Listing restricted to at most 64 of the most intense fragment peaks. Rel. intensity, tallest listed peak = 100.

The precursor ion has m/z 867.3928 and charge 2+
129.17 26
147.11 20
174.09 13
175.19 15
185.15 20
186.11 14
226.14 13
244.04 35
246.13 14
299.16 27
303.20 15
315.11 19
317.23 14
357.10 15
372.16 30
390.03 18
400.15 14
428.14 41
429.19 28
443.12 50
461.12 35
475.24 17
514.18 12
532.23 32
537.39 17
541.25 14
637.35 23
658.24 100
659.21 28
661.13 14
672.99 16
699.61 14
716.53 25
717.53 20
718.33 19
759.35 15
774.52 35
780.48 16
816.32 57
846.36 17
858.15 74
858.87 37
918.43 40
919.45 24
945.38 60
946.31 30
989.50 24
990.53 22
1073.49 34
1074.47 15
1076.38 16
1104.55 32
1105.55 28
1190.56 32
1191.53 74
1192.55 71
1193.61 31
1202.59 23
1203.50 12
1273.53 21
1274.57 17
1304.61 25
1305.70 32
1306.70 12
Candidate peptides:
1) (+42.01)-MESAAEKEGTPGGGSQR, 0.99
Modifications: acetylation on the N-terminus | Bond coverage: 9 of 16 | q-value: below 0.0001 | Protein match: Box C/D snoRNA protein 1 (Znhit6, Q3UFB2) | Residues: 1-17 | Order taken from the database: E2-A4, P11-Q16
Peak assignments: b1 at 174.09, y1 at 175.19, y2 or b2 at 303.20, b3-H2O or y3-H2O at 372.16, b3 or y3 at 390.03, b4-H2O at 443.12, b4 at 461.12, b5-H2O at 514.18, b5 at 532.23, y11++ at 537.39, y13++ at 637.35, y7 at 658.24, y7 iso1 at 659.21, b6 at 661.13, y14++ or b14++ at 672.99, y15++ or b15++ at 716.53, y8 at 759.35, b16++ at 780.48, y9 at 816.32, precursor-H2O++ at 858.15, b8 at 918.43, b8 iso1 at 919.45, y10 at 945.38, y10 iso1 at 946.31, y11 at 1073.49, y11 iso1 at 1074.47, b10 at 1076.38, y12 at 1202.59, y12 iso1 at 1203.50, y13 at 1273.53, y13 iso1 at 1274.57

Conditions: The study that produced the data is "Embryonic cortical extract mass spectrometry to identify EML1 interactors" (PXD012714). Species: Mus musculus. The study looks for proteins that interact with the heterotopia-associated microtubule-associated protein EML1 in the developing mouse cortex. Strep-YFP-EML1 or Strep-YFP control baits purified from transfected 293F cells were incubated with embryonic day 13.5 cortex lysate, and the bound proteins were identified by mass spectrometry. Sample details: strain: Swiss; material: embryonic cerebral cortex lysate; time: embryonic day 13.5; extract: Strep-Tactin pull-down, on-bead tryptic digest. Protease for the digest: trypsin. Peptides were fragmented with HCD and the spectra were recorded on Orbitrap Fusion. The fragment scans are low resolution (about ±0.5 m/z).